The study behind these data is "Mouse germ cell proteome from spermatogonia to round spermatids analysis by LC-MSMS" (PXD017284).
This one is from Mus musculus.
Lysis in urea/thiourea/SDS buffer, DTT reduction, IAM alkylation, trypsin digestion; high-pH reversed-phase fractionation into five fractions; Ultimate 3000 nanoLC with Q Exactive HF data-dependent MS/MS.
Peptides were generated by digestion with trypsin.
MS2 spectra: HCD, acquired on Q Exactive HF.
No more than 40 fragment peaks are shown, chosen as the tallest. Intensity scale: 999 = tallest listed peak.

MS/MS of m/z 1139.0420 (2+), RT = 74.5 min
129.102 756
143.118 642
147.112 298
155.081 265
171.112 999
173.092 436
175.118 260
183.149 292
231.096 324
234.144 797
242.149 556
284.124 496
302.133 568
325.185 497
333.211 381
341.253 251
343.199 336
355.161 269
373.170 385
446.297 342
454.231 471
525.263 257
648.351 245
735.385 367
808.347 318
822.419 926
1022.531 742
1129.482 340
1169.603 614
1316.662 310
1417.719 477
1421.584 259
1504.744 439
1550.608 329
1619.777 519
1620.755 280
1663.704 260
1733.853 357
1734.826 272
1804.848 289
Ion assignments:
147.112 → y1
808.347 → y7
1129.482 → y10
1421.584 → y12
1663.704 → y14
341.253 → b3
129.102 → y1-H2O
ID: KIVSWLEYESSFSGEEMQK
Assignment confidence: 90%
Alternatives: none found
Modified residues: none | Elemental formula: C102H153N23O34S | Calculated monoisotopic mass: 2276.0671 Da | Protein match: Peptidyl-prolyl cis-trans isomerase FKBP4 (Fkbp4, P30416) | Location: 295-313 | Species: Mus musculus